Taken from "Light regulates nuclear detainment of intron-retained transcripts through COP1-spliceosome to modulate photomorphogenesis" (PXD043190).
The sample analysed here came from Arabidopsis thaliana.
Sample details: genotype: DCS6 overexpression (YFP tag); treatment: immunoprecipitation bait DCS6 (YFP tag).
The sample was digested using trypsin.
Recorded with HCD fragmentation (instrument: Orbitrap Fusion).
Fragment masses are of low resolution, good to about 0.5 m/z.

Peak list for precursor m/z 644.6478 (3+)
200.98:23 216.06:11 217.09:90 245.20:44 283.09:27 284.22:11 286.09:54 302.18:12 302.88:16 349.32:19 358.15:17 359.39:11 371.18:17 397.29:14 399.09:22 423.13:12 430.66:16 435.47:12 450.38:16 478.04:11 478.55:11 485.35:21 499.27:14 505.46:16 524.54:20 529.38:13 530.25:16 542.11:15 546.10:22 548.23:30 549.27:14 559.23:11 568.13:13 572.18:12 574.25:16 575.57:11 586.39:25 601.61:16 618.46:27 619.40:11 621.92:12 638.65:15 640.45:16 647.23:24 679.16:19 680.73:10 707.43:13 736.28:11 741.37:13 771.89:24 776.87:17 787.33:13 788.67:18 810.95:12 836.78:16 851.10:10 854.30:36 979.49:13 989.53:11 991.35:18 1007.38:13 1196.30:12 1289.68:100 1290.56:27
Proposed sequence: IMGLDLPSGGHLTHGYYT
Confidence in the match: 0.85
Not ruled out: IMGLDLPSGGHITHGYYT (confidence 0.15)
Modifications: none
Chemical formula: C87H130N22O26S
Precursor error: -1.6 ppm
Intensity explained: 35%
Observed mass: 1930.922 Da
Peptide ends: one end was not made by the enzyme
Explained peaks (top candidate):
- y2, 283.09
- y5, 640.45
- y6, 741.37
- y7, 854.30
- y8, 991.35
- y12, 1289.68
- b2, 245.20
- b3, 302.18
- b5, 530.25
- b13(2+), 647.23
- b4-H2O, 397.29
- a2, 217.09
- y12 13C, 1290.56